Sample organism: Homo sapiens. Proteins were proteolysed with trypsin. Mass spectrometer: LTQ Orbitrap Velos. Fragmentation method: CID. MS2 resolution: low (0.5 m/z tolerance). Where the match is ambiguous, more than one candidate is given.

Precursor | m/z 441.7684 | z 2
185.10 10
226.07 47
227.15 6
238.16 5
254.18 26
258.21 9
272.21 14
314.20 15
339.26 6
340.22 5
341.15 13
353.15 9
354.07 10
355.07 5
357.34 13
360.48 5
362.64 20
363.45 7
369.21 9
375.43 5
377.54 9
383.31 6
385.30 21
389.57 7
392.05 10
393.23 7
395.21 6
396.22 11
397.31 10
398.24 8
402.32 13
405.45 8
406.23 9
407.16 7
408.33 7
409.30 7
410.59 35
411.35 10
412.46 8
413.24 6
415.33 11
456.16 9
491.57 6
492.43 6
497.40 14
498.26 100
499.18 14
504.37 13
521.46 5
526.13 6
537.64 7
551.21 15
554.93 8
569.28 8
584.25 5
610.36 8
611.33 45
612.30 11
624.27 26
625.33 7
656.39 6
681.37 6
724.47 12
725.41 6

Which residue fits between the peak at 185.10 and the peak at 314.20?
The peaks are 129.10 apart, matching glutamate (E) with residue mass 129.04.

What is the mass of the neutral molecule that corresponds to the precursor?
881.522 Da, from (m/z − 1.00728) × 2.

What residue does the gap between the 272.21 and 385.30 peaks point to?
The peaks are 113.09 apart, matching leucine or isoleucine (L/I) with residue mass 113.08.

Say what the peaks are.
498.26 (y4) | 611.33 (y5) | 254.18 (b3-H2O) | 385.30 (b4) | 314.20 (y2) | 272.21 (b3) | 499.18 (y4 isotope) | 724.47 (y6) | 612.30 (y5 isotope) | 185.10 (y1) | 569.28 (b6) | 409.30 (y3-H2O) | 725.41 (y6 isotope)

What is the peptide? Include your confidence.
  GTLLALER(+10.01), 99%